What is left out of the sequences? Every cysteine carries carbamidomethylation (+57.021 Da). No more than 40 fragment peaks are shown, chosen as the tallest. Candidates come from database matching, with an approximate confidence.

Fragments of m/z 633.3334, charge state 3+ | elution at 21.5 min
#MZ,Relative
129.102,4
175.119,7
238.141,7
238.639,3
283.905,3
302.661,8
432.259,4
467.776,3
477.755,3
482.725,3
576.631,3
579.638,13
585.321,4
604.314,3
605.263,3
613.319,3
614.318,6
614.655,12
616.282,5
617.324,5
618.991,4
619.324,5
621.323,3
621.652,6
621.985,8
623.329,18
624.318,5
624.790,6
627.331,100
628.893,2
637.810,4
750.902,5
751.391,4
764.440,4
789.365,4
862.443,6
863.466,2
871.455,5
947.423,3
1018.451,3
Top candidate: GSPRGVPLVAGSSEEGSRR
Assignment confidence: 90%
Other possibilities: none
Modified residues: none | Formula: C77H132N28O28 | Explained intensity: 54% | Bonds covered: 8 of 18 | Measured neutral mass: 1896.978 Da
Identified fragments: 175.119: y1, 238.141: y4²⁺, 302.661: y5²⁺, 432.259: b9²⁺, 467.776: b10²⁺, 482.725: y9²⁺, 604.314: y5, 624.318: y12²⁺, 627.331: parent-H2O³⁺, 750.902: y15²⁺, 764.440: b8, 862.443: b18²⁺, 947.423: y9-NH3, 1018.451: y10-NH3

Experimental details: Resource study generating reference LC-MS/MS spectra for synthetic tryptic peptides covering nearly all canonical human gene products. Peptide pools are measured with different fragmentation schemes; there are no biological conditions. Experimental condition: run type: standard. Frag. method: HCD. Origin: chemical peptide synthesis.